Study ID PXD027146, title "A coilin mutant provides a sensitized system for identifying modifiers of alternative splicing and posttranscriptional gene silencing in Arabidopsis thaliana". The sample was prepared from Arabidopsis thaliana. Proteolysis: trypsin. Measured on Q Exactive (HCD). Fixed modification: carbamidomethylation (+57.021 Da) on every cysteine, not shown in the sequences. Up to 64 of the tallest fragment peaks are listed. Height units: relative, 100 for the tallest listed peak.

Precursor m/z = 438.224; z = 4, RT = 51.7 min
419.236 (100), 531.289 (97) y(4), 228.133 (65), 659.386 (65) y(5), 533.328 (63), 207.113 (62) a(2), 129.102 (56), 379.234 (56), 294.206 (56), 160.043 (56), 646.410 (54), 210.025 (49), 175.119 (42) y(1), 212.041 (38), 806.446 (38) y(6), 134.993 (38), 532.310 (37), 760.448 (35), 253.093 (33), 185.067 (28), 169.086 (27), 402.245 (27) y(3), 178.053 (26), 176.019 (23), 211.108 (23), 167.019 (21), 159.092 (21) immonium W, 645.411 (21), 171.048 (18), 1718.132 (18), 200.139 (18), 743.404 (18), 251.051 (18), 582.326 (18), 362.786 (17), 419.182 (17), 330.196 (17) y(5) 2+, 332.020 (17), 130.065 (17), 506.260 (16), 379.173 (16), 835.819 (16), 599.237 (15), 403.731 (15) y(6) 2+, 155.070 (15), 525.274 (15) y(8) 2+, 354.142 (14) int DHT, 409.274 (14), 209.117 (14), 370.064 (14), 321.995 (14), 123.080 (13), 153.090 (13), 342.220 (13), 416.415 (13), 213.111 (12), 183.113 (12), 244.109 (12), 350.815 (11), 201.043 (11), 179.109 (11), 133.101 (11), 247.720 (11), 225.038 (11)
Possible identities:
* SFDHTLGWFKELNR: probable, 90%
PTMs: none; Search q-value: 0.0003